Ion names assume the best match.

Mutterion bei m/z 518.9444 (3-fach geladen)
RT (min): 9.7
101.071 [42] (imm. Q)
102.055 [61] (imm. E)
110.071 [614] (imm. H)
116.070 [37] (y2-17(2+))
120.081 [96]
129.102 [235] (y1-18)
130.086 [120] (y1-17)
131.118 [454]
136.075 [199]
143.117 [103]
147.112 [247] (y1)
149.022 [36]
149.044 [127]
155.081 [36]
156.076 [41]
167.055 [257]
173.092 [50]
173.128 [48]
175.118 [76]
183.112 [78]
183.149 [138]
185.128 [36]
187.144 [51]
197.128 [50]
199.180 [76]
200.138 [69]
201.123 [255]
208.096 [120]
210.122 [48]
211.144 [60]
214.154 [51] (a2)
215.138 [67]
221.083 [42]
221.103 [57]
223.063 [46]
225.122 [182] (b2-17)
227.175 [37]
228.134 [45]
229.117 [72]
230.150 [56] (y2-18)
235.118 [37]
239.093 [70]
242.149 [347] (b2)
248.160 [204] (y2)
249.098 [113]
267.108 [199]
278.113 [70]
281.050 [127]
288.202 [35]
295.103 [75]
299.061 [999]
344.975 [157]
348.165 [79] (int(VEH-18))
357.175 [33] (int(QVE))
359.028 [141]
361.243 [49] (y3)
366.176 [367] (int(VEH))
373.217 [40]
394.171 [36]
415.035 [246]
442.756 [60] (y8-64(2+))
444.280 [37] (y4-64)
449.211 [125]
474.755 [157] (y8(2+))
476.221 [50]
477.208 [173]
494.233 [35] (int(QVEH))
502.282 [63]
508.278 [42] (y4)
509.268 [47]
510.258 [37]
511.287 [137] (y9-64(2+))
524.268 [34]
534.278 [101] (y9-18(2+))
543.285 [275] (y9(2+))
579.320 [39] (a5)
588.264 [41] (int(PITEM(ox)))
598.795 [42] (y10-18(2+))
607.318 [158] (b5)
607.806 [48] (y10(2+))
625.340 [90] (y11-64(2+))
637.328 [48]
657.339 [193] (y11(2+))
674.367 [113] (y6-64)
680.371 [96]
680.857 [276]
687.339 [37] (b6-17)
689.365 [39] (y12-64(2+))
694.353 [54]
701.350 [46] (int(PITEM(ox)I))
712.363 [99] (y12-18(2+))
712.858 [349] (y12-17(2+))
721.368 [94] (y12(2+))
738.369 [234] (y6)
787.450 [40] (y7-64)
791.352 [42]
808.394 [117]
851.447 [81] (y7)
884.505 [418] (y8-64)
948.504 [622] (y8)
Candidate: LQVEHPITEM(ox)ITK
Confidence: 99%
Not ruled out: none found
Elemental formula: C68H115N17O22S
Theoretical neutral mass: 1553.8123 Da
Error: -0.6 ppm
Protein: Methylcrotonoyl-CoA carboxylase subunit alpha, mitochondrial (mccA, Q54KE6)
Species: Dictyostelium discoideum
Stretches of unproven order: T8-E9

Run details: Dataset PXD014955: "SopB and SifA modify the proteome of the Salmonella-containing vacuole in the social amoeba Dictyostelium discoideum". Species listed for the study: Dictyostelium discoideum and Salmonella enterica subsp. enterica serovar Typhimurium str. 14028S. Recorded for this sample: fraction: gel slice 4. Peptides were produced with trypsin as the protease. Spectra from Q Exactive, fragmentation method HCD.